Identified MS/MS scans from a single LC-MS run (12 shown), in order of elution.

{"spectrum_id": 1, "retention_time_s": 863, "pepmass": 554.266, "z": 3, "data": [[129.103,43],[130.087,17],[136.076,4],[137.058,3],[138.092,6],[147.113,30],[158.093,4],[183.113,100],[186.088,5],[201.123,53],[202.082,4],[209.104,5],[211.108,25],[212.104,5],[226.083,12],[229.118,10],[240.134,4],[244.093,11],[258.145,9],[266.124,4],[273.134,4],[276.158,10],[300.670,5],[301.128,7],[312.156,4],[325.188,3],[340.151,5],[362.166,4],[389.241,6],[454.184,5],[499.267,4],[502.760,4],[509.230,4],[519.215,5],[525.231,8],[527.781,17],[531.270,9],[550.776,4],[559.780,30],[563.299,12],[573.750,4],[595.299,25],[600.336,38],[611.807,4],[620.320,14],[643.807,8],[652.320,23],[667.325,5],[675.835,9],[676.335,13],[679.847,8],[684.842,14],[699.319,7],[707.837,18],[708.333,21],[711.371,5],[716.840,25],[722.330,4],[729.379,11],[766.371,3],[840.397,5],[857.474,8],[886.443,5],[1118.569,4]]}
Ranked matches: {"EVENAGGM[+15.9949]KEPNLEK": 0.99}
PTMs: oxidation on M8
Cleavages seen: 13 of 14
Assigned peaks:
- a(2), 201.123
- y(1)-H2O, 129.103
- y(5), 600.336
- y(10)^2+, 559.780
- y(1), 147.113
- y(13)^2+, 716.840
- y(11)^2+, 595.299
- b(2)-H2O, 211.108
- y(12)^2+, 652.320
- y(13)-NH3^2+, 708.333
- y(13)-H2O^2+, 707.837
- y(1)-NH3, 130.087
- y(10)-CH4SO^2+, 527.781
- y(13)-CH4SO^2+, 684.842
- y(12)-CH4SO^2+, 620.320
- y(11)-CH4SO^2+, 563.299
- internal EN-H2O, 226.083
- internal EN, 244.093
- y(6), 729.379
- b(2), 229.118
- y(2), 276.158
- y(2)-H2O, 258.145
- y(9)^2+, 531.270
- b(5)-H2O, 525.231
- y(7), 857.474
- y(12)-NH3^2+, 643.807
- y(3), 389.241
- b(3)-H2O, 340.151
- y(6)-H2O, 711.371
- internal NA, 186.088
- internal PN, 212.104
- y(5)^2+, 300.670
- internal NA-CO, 158.093
- y(9)-CH4SO^2+, 499.267
- y(10)-H2O^2+, 550.776
- y(8)^2+, 502.760
- internal PNL, 325.188
- y(14)^2+, 766.371

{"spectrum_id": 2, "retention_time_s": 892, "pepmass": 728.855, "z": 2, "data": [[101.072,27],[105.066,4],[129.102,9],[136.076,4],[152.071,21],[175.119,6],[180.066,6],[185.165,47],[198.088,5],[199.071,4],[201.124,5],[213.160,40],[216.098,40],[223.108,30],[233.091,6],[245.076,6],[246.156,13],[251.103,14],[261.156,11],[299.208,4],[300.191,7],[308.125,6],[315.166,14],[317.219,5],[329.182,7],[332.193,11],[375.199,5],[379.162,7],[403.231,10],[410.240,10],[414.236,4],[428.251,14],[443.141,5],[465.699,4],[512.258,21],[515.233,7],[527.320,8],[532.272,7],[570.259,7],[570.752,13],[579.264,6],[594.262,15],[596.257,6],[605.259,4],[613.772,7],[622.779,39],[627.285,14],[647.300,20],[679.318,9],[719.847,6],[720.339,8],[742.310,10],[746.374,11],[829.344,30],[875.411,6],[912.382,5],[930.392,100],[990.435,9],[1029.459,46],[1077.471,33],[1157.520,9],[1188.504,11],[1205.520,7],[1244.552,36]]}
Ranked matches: {"VLSQVTSDDHEAR": 0.99}
PTMs: none
Cleavages seen: 12 of 12
Assigned peaks:
- y(8), 930.392
- a(2), 185.165
- y(9), 1029.459
- b(2), 213.160
- internal SQ, 216.098
- y(11)^2+, 622.779
- y(11), 1244.552
- y(7), 829.344
- imm(Q), 101.072
- y(4), 512.258
- internal SQV, 315.166
- b(4), 428.251
- y(5), 627.285
- y(10)-NH3^2+, 570.752
- y(2), 246.156
- b(4)-H2O, 410.240
- y(6), 742.310
- y(12)^2+, 679.318
- y(10), 1157.520
- p-NH3^2+, 720.339
- b(5), 527.320
- y(10)-H2O^2+, 570.259
- y(9)^2+, 515.233
- internal LSQ, 329.182
- y(11)-H2O^2+, 613.772
- b(3), 300.191
- y(1), 175.119
- p-H2O^2+, 719.847
- y(10)^2+, 579.264
- y(3), 375.199
- internal LS, 201.124
- internal SQ-H2O, 198.088
- y(8)-H2O, 912.382
- y(8)^2+, 465.699

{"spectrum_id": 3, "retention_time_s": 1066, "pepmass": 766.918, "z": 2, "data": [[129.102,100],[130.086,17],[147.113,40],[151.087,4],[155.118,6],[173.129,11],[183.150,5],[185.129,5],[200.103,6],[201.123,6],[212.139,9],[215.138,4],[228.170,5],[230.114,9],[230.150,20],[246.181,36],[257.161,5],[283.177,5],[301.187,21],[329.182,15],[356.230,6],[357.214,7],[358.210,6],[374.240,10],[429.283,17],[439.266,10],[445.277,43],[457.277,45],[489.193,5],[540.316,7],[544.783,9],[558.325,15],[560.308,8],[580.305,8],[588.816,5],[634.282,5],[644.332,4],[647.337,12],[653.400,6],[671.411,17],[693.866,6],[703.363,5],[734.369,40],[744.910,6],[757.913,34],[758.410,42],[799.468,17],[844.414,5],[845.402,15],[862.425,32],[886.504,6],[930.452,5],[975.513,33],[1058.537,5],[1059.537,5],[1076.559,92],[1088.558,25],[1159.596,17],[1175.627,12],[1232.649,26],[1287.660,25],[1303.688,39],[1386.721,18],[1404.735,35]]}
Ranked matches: {"KTAGVTLQSSDAQVK": 0.99}
PTMs: none
Cleavages seen: 14 of 14
Assigned peaks:
- y(1)-H2O, 129.102
- y(10), 1076.559
- b(5), 457.277
- y(4), 445.277
- p-NH3^2+, 758.410
- y(7), 734.369
- y(1), 147.113
- y(13), 1303.688
- y(2), 246.181
- y(14), 1404.735
- p-H2O^2+, 757.913
- y(9), 975.513
- y(8), 862.425
- y(12), 1232.649
- b(13), 1287.660
- b(11), 1088.558
- b(3), 301.187
- b(2), 230.150
- b(14), 1386.721
- b(7), 671.411
- y(1)-NH3, 130.086
- a(5), 429.283
- b(12), 1159.596
- b(8), 799.468
- b(6), 558.325
- y(8)-NH3, 845.402
- internal LQS, 329.182
- y(6), 647.337
- y(11), 1175.627
- internal VT-CO, 173.129
- b(5)-H2O, 439.266
- y(3), 374.240
- b(11)^2+, 544.783
- b(2)-H2O, 212.139
- internal TAG, 230.114
- b(12)^2+, 580.305
- y(5), 560.308
- y(3)-NH3, 357.214
- b(6)-H2O, 540.316
- b(14)^2+, 693.866
- internal VT, 201.123
- y(3)-H2O, 356.230
- b(4), 358.210
- b(7)-H2O, 653.400
- b(9), 886.504
- internal AQ, 200.103
- b(3)-H2O, 283.177
- y(10)-NH3, 1059.537
- y(8)-H2O, 844.414
- y(2)-H2O, 228.170
- b(13)^2+, 644.332
- internal TL, 215.138

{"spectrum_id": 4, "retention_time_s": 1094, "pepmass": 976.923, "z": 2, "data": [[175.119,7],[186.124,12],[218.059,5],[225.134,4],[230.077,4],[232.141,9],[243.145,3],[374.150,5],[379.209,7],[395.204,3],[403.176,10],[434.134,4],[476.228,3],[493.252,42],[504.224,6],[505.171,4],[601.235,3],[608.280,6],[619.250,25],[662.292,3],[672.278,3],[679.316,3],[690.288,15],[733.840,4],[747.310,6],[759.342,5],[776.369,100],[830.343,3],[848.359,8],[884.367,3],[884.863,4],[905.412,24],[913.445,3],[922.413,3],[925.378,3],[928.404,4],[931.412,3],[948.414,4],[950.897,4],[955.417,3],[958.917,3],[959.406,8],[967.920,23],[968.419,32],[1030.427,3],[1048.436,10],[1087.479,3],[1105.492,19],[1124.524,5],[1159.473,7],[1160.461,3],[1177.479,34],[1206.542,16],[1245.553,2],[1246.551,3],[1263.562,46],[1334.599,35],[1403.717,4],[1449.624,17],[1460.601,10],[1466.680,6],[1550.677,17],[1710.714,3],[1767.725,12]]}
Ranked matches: {"GKGC[+57.0215]TDAGTEAEPADNFGR": 0.99}
PTMs: carbamidomethylation on C4
Cleavages seen: 17 of 18
Assigned peaks:
- y(7), 776.369
- y(12), 1263.562
- y(4), 493.252
- y(13), 1334.599
- b(12), 1177.479
- p-NH3^2+, 968.419
- b(6), 619.250
- y(8), 905.412
- p-H2O^2+, 967.920
- y(10), 1105.492
- y(15), 1550.677
- y(14), 1449.624
- y(11), 1206.542
- b(7), 690.288
- b(2), 186.124
- y(17), 1767.725
- b(4), 403.176
- b(11), 1048.436
- b(15), 1460.601
- y(2), 232.141
- b(9), 848.359
- y(3), 379.209
- y(1), 175.119
- b(12)-H2O, 1159.473
- y(5), 608.280
- b(5), 504.224
- b(8), 747.310
- internal GC[+57.0215], 218.059
- y(7)-NH3, 759.342
- internal DN, 230.077
- y(18)^2+, 948.414
- y(17)^2+ isotope, 884.863
- b(3)-H2O, 225.134
- internal GC[+57.0215]TD, 434.134
- y(16), 1710.714
- b(9)-H2O, 830.343
- b(11)-H2O, 1030.427
- y(6), 679.316
- y(10)-H2O, 1087.479
- y(6)-NH3, 662.292
- b(12)-NH3, 1160.461
- y(4)-NH3, 476.228
- b(3), 243.145
- b(6)-H2O, 601.235
- b(7)-H2O, 672.278
- y(12)-H2O isotope, 1246.551
- y(17)^2+, 884.367
- y(12)-H2O, 1245.553

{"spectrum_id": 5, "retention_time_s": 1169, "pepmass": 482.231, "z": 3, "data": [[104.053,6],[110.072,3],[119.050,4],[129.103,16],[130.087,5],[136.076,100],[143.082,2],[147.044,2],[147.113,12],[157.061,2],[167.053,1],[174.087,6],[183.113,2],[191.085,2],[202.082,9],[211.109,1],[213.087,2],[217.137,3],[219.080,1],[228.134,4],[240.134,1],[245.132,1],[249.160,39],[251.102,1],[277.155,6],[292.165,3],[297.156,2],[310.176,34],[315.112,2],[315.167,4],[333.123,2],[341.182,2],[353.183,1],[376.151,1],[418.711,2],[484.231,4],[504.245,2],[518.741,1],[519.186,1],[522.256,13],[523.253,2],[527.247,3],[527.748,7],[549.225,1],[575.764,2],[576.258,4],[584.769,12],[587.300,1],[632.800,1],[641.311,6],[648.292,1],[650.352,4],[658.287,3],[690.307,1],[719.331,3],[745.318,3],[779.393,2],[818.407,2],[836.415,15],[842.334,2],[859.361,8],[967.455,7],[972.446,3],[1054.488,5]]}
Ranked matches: {"YLNSMGEKPDYK": 0.99}
PTMs: none
Cleavages seen: 10 of 11
Assigned peaks:
- imm(Y), 136.076
- a(2), 249.160
- y(2), 310.176
- y(1)-H2O, 129.103
- y(7), 836.415
- y(4), 522.256
- y(10)^2+, 584.769
- y(1), 147.113
- internal NS, 202.082
- y(8), 967.455
- y(9)^2+, 527.748
- b(2), 277.155
- imm(M), 104.053
- internal NS-CO, 174.087
- y(11)^2+, 641.311
- y(1)-NH3, 130.087
- y(9), 1054.488
- internal LN, 228.134
- y(10)-NH3^2+, 576.258
- internal LNS, 315.167
- y(8)^2+, 484.231
- y(5), 650.352
- y(2)-H2O, 292.165
- internal SM-CO, 191.085
- y(4) isotope, 523.253
- internal NSM, 333.123
- internal LNS-H2O, 297.156
- y(4)-H2O, 504.245
- y(10)-H2O^2+, 575.764
- internal NSM-H2O, 315.112
- y(7)^2+, 418.711
- internal PD, 213.087
- y(6), 779.393
- internal KPD, 341.182
- y(7)-H2O, 818.407
- y(11)-NH3^2+, 632.800
- internal PDY, 376.151
- y(9)-H2O^2+, 518.741
- internal SM, 219.080

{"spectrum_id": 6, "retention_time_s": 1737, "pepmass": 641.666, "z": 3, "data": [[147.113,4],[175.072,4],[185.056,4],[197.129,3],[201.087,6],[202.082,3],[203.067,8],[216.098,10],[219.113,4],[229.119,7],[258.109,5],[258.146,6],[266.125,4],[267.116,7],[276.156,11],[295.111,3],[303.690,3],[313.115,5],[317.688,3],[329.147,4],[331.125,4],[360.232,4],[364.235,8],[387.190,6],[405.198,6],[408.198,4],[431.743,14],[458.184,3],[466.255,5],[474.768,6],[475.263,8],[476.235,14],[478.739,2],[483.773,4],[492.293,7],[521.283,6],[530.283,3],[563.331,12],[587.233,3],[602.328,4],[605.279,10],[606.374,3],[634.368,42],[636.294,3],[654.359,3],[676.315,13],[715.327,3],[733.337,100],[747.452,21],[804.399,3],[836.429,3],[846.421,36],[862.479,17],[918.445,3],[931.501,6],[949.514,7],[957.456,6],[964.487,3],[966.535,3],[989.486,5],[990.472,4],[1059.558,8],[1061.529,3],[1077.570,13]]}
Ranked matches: {"LLHQAAIDSQLGAEAEEK": 0.99}
PTMs: none
Cleavages seen: 15 of 17
Assigned peaks:
- y(7), 733.337
- b(6), 634.368
- y(8), 846.421
- b(7), 747.452
- b(8), 862.479
- b(8)^2+, 431.743
- y(4), 476.235
- y(6), 676.315
- b(10), 1077.570
- b(5), 563.331
- y(2), 276.156
- y(5), 605.279
- internal SQ, 216.098
- internal DS, 203.067
- b(3), 364.235
- b(9)^2+, 475.263
- b(10)-H2O, 1059.558
- internal ID, 229.119
- b(4), 492.293
- b(9), 949.514
- y(2)-H2O, 258.146
- y(3)-H2O, 387.190
- y(9)-NH3, 957.456
- internal AE, 201.087
- y(3), 405.198
- b(9)-H2O, 931.501
- b(9)-H2O^2+, 466.255
- internal GAE, 258.109
- internal DSQ-H2O, 313.115
- y(1), 147.113
- internal DSQ, 331.125
- internal HQ, 266.125
- internal DS-H2O, 185.056
- internal HQAA, 408.198
- internal DS-CO, 175.072
- internal GAEA, 329.147
- b(6)^2+, 317.688
- b(10)-H2O^2+, 530.283
- y(7)-H2O, 715.327
- a(6), 606.374
- y(9)-H2O^2+, 478.739

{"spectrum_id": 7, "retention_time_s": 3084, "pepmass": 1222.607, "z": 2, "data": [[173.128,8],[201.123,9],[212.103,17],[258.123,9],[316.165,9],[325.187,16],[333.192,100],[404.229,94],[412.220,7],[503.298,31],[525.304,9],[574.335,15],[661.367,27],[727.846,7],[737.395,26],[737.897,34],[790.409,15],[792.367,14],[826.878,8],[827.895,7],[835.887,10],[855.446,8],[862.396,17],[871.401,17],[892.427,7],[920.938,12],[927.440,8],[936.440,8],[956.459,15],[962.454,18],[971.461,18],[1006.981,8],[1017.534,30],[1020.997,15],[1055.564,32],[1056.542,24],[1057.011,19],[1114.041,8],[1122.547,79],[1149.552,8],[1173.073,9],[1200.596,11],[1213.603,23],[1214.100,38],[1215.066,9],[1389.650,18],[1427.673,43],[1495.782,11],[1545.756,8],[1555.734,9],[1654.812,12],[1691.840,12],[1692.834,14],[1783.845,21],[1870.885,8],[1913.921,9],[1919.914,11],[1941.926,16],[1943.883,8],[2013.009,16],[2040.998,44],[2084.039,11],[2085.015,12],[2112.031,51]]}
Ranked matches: {"VTPNLSTWRPC[+57.0215]DQVESAVAWK": 0.99}
PTMs: carbamidomethylation on C11
Cleavages seen: 15 of 20
Assigned peaks:
- y(2), 333.192
- y(3), 404.229
- y(19)^2+, 1122.547
- b(19), 2112.031
- b(18), 2040.998
- b(12), 1427.673
- p-NH3^2+, 1214.100
- b(9), 1055.564
- y(4), 503.298
- y(9), 1017.534
- y(6), 661.367
- p-H2O^2+, 1213.603
- b(15), 1783.845
- y(12), 1389.650
- b(17)-H2O^2+, 962.454
- b(17)^2+, 971.461
- internal PN, 212.103
- b(17), 1941.926
- internal PNL, 325.187
- a(18), 2013.009
- y(5), 574.335
- y(7), 790.409
- b(18)^2+, 1020.997
- b(14), 1654.812
- a(19) isotope, 2085.015
- y(16), 1919.914
- a(19), 2084.039
- y(2)-NH3, 316.165
- b(5), 525.304
- a(17), 1913.921
- y(20)^2+, 1173.073
- b(13), 1555.734
- internal AW, 258.123
- b(2), 201.123
- b(20)^2+, 1149.552
- y(19)-NH3^2+, 1114.041
- y(13), 1545.756
- b(16), 1870.885
- a(2), 173.128
- b(4), 412.220
- b(15)^2+, 892.427

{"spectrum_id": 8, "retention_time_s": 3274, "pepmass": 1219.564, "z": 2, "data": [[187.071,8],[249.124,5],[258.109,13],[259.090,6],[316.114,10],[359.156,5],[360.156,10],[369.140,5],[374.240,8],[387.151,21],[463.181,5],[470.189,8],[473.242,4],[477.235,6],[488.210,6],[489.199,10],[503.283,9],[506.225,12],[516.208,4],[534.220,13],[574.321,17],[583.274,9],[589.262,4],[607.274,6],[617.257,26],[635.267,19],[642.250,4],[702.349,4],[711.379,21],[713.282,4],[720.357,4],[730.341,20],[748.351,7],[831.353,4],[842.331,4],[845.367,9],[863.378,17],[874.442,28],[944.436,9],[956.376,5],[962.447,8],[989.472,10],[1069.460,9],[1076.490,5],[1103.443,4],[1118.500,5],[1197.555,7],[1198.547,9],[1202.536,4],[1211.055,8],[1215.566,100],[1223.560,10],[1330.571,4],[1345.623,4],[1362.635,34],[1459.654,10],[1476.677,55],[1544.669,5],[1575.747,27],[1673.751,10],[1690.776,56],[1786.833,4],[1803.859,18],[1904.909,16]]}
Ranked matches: {"AGEEFTIDVNFPEDYHAENLK": 0.99}
PTMs: none
Cleavages seen: 15 of 20
Assigned peaks:
- y(10), 1215.566
- y(14), 1690.776
- y(12), 1476.677
- y(11), 1362.635
- y(7), 874.442
- y(13), 1575.747
- b(6)-H2O, 617.257
- b(4), 387.151
- y(6), 711.379
- b(7)-H2O, 730.341
- b(6), 635.267
- y(15), 1803.859
- b(8), 863.378
- y(5), 574.321
- y(16), 1904.909
- b(3), 258.109
- b(5), 534.220
- a(5), 506.225
- y(14)-NH3, 1673.751
- internal GEE, 316.114
- b(11), 1223.560
- internal FPED, 489.199
- y(12)-NH3, 1459.654
- y(8), 989.472
- b(9)-H2O, 944.436
- y(10)-NH3, 1198.547
- y(4), 503.283
- b(8)-H2O, 845.367
- p-NH3^2+, 1211.055
- y(3), 374.240
- b(9), 962.447
- internal GE, 187.071
- b(7), 748.351
- y(10)-H2O, 1197.555
- internal NFPE, 488.210
- internal EE, 259.090
- internal FTID, 477.235
- a(6), 607.274
- b(10), 1076.490
- a(4), 359.156
- internal FT, 249.124
- internal GEEF, 463.181
- b(4)-H2O, 369.140
- y(15)-NH3, 1786.833
- internal PEDYHA, 713.282
- internal PEDYH, 642.250
- a(7), 720.357
- b(5)-H2O, 516.208

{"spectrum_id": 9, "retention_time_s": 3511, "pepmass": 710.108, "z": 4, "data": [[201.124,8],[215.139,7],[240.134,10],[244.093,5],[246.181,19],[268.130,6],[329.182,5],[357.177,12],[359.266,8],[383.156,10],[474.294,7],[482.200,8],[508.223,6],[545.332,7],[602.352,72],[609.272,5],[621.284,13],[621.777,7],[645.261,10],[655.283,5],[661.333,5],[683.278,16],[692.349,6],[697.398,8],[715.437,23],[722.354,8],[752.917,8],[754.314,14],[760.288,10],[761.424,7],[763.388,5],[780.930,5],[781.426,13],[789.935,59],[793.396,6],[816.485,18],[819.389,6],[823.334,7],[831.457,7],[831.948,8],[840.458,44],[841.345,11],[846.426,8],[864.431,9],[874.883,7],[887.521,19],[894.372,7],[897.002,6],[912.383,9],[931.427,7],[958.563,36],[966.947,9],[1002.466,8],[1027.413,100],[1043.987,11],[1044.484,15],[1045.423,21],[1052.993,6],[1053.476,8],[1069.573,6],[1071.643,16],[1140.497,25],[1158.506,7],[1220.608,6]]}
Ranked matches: {"EGVDYHASADLTGQANHLAATIGADIVK": 0.99}
PTMs: none
Cleavages seen: 15 of 27
Assigned peaks:
- b(10)-H2O, 1027.413
- y(6), 602.352
- y(16)^2+, 789.935
- y(17)^2+, 840.458
- y(10), 958.563
- b(11)-H2O, 1140.497
- y(7), 715.437
- b(10), 1045.423
- y(9), 887.521
- y(2), 246.181
- y(8), 816.485
- b(6)-H2O, 683.278
- y(11), 1071.643
- b(7)-H2O, 754.314
- y(16)-NH3^2+, 781.426
- internal IGAD, 357.177
- b(8)-H2O, 841.345
- b(4)-H2O, 383.156
- b(19)-H2O^2+, 966.947
- b(9)-H2O, 912.383
- y(17)-NH3^2+, 831.948
- y(3), 359.266
- y(14)^2+, 697.398
- y(15)-NH3^2+, 752.917
- b(21)-NH3^2+, 1053.476
- b(20)-H2O^2+, 1002.466
- y(5), 545.332
- b(18)-H2O^2+, 931.427
- b(17)-H2O^2+, 874.883
- b(11), 1158.506
- y(17)-H2O^2+, 831.457
- y(15)^2+, 761.424
- internal LT, 215.139
- y(4), 474.294
- y(18)^2+, 897.002
- b(21)-H2O^2+, 1052.993
- b(3)-H2O, 268.130
- y(16)-H2O^2+, 780.930
- internal GAD, 244.093

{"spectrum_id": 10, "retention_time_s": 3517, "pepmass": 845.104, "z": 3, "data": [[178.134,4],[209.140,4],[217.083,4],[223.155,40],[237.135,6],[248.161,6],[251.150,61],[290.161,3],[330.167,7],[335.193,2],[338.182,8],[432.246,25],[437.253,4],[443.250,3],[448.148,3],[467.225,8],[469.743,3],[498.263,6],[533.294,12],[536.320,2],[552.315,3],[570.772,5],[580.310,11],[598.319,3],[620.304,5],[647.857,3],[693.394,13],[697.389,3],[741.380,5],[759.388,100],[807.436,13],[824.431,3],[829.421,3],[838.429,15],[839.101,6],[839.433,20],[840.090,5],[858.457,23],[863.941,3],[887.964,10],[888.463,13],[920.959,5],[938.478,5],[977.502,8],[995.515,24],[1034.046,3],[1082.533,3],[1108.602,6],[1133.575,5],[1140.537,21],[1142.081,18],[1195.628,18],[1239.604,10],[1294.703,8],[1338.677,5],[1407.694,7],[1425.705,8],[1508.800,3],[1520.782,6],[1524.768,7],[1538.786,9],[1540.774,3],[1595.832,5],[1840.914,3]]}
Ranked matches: {"HLSELLNMSDVVSLHVPETPSTK": 0.99}
PTMs: none
Cleavages seen: 19 of 22
Assigned peaks:
- y(7), 759.388
- b(2), 251.150
- a(2), 223.155
- y(4), 432.246
- y(9), 995.515
- y(8), 858.457
- b(10), 1140.537
- p-NH3^3+, 839.433
- y(11), 1195.628
- y(21)^2+, 1142.081
- b(15)^2+, 838.429
- b(6), 693.394
- b(7), 807.436
- b(16)^2+ isotope, 888.463
- y(5), 533.294
- b(5), 580.310
- b(16)^2+, 887.964
- b(11), 1239.604
- b(14), 1538.786
- y(12), 1294.703
- y(18)^2+, 977.502
- b(13), 1425.705
- b(4), 467.225
- b(3), 338.182
- internal LSE, 330.167
- b(13)-H2O, 1407.694
- internal HV, 237.135
- y(9)^2+, 498.263
- y(2), 248.161
- p-H2O^3+, 839.101
- y(10), 1108.602
- b(14)-H2O, 1520.782
- b(12), 1338.677
- y(21)-NH3^2+, 1133.575
- b(8), 938.478
- y(17)^2+, 920.959
- y(15), 1595.832
- y(7)-H2O, 741.380
- b(11)^2+, 620.304
- b(10)^2+, 570.772
- internal VSLH, 437.253
- internal HV-CO, 209.140
- internal SE, 217.083
- y(19)^2+, 1034.046
- y(11)^2+, 598.319
- y(13)^2+, 697.389
- y(14), 1508.800
- y(12)^2+, 647.857
- b(15)-H2O^2+, 829.421
- b(8)^2+, 469.743
- y(17), 1840.914
- internal LSEL, 443.250
- internal NMSD, 448.148
- y(16)^2+, 863.941
- a(5), 552.315
- y(3), 335.193

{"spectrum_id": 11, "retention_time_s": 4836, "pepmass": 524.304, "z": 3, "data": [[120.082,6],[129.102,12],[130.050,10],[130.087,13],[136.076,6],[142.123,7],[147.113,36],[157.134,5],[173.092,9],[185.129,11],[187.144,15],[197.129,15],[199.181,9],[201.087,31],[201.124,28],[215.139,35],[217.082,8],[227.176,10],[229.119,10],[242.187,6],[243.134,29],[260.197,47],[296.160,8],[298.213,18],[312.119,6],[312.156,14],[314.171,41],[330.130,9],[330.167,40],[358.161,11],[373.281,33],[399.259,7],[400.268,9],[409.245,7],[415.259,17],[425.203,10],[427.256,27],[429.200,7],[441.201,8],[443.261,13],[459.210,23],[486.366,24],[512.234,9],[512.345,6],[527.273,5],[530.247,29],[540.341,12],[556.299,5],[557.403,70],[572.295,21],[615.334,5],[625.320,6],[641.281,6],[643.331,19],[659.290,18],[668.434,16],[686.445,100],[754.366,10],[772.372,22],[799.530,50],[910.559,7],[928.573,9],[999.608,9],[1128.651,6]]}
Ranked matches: {"ITDIEAELEALLLK": 0.99}
PTMs: none
Cleavages seen: 12 of 13
Assigned peaks:
- y(6), 686.445
- y(5), 557.403
- y(7), 799.530
- y(2), 260.197
- internal IEA, 314.171
- b(3), 330.167
- y(1), 147.113
- b(2), 215.139
- y(3), 373.281
- internal EA, 201.087
- internal IE, 243.134
- internal DI-CO, 201.124
- internal LEAL, 427.256
- y(4), 486.366
- internal TDIE, 459.210
- b(7), 772.372
- b(5), 572.295
- b(6), 643.331
- internal ALL, 298.213
- y(6)-H2O, 668.434
- y(3)^2+, 187.144
- b(2)-H2O, 197.129
- b(3)-H2O, 312.156
- y(1)-NH3, 130.087
- y(1)-H2O, 129.102
- internal AL, 185.129
- internal DIE, 358.161
- internal DI, 229.119
- internal LL, 227.176
- b(7)-H2O, 754.366
- y(7)^2+, 400.268
- internal LL-CO, 199.181
- y(9), 999.608
- y(8), 928.573
- internal EAE, 330.130
- internal EA-CO, 173.092
- internal IEA-H2O, 296.160
- internal TD, 217.082
- y(8)-H2O, 910.559
- internal DIEA, 429.200
- y(10), 1128.651
- y(2)-H2O, 242.187
- b(6)-H2O, 625.320
- internal EAE-H2O, 312.119
- internal AL-CO, 157.134
- a(6), 615.334

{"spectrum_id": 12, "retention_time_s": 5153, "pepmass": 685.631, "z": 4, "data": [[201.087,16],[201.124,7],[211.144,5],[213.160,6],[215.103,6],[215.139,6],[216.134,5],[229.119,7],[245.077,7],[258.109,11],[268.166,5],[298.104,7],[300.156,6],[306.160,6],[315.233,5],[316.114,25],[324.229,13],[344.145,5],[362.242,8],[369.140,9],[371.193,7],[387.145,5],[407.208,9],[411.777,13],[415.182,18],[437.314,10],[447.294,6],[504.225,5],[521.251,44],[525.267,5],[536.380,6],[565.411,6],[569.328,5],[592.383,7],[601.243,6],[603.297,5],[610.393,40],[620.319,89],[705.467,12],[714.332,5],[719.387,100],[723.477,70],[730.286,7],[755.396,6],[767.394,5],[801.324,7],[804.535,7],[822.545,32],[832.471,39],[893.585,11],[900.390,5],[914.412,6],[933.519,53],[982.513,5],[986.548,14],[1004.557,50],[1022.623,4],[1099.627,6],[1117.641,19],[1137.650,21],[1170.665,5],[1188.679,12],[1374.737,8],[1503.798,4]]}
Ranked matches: {"ASKPLLIVAEDVEGEALATLVVNTMR": 0.99}
PTMs: none
Cleavages seen: 18 of 25
Assigned peaks:
- y(6), 719.387
- y(5), 620.319
- b(7), 723.477
- y(8), 933.519
- y(9), 1004.557
- y(4), 521.251
- b(6), 610.393
- y(7), 832.471
- b(8), 822.545
- internal AED, 316.114
- b(11), 1137.650
- y(10), 1117.641
- internal VAED, 415.182
- internal AE, 201.087
- y(9)-H2O, 986.548
- internal PLL, 324.229
- b(8)^2+, 411.777
- y(11), 1188.679
- b(7)-H2O, 705.467
- internal GEA, 258.109
- b(9), 893.585
- internal PLLI, 437.314
- y(3), 407.208
- b(7)^2+, 362.242
- y(13), 1374.737
- internal AED-H2O, 298.104
- internal ED, 245.077
- b(6)-H2O, 592.383
- internal VE-CO, 201.124
- internal VE, 229.119
- internal GEAL, 371.193
- b(8)-H2O, 804.535
- internal IV, 213.160
- internal VAE, 300.156
- y(2), 306.160
- internal DV, 215.103
- y(10)-H2O, 1099.627
- internal PLLIV, 536.380
- b(9)^2+, 447.294
- internal TL, 215.139
- internal PL, 211.144
- internal EDV, 344.145
- internal EGEA, 387.145
- y(4)-NH3, 504.225
- y(11)-H2O, 1170.665
- y(5)-NH3, 603.297
- internal SK, 216.134
- b(11)^2+, 569.328
- b(10), 1022.623
- y(14), 1503.798

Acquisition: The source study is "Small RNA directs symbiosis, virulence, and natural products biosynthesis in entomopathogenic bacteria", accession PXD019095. The biological source of the sample is Photorhabdus laumondii. The peptides come from proteins digested with trypsin. MS/MS acquired on Q Exactive.